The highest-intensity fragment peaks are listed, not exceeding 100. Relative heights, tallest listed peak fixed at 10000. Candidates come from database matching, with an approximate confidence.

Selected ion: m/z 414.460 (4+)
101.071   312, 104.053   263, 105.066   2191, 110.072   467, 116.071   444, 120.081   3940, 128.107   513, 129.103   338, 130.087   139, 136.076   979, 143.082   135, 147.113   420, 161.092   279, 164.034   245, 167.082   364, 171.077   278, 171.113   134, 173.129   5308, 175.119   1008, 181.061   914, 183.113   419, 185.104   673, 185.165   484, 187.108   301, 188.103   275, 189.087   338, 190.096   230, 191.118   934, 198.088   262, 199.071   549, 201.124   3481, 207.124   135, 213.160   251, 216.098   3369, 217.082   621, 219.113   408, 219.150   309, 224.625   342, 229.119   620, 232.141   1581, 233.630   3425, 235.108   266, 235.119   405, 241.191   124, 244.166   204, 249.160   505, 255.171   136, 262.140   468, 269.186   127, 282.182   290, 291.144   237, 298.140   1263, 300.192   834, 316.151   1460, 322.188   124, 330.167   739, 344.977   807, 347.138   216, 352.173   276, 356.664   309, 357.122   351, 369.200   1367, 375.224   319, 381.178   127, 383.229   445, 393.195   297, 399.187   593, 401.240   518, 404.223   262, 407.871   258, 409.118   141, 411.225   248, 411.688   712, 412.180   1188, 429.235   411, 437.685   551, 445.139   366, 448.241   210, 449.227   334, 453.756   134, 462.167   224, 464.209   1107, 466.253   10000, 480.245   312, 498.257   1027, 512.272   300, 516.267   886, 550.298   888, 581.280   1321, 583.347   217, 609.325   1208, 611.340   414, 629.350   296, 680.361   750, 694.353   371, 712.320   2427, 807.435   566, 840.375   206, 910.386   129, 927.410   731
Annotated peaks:
101.071: Q immonium
104.053: M immonium
110.072: H immonium
173.129: a2
175.119: y1
183.113: b2-H2O
185.104: y3^2
185.165: int(IV-CO)
187.108: int(VS)
188.103: int(SQ-CO)
189.087: int(TD-CO)
198.088: int(SQ-H2O)
199.071: int(TD-H2O)
201.124: b2
207.124: int(PH-CO)
213.160: int(IV)
216.098: int(SQ)
217.082: int(TD)
229.119: int(DL)
232.141: y2
233.630: y4^2
235.119: int(PH)
282.182: b3-H2O
291.144: y5^2
298.140: int(VTD-H2O)
300.192: b3
316.151: int(VTD)
330.167: int(TDL)
347.138: int(SQM)
352.173: y3-NH3
356.664: y6^2
369.200: y3
383.229: b4-H2O
401.240: b4
411.688: y7-H2O^2
412.180: y7-NH3^2
429.235: int(IVTD)
448.241: y4-H2O
449.227: y4-NH3
462.167: int(SQMD)
464.209: y8^2
466.253: y4
498.257: b5-H2O
516.267: b5
581.280: y5
611.340: b6-H2O
629.350: b6
712.320: y6
840.375: y7
910.386: y8-NH3
927.410: y8
Leading candidate: SIVTDLVSQMDPHGR
Reliability: secure
Could also be: nothing close
Formula: C69H115N21O24S
Explained intensity: 69%
Bond coverage: 13 of 14
Protein's organism: Homo sapiens
Precursor neutral mass: 1653.811 Da
Residues whose order the peaks leave open: S1-I2

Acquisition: The sample was taken from Homo sapiens. Sample conditions: material: bladder tissue; method: LC-MS/MS, Q Exactive HF. The digest was prepared with trypsin. Fragmentation: HCD.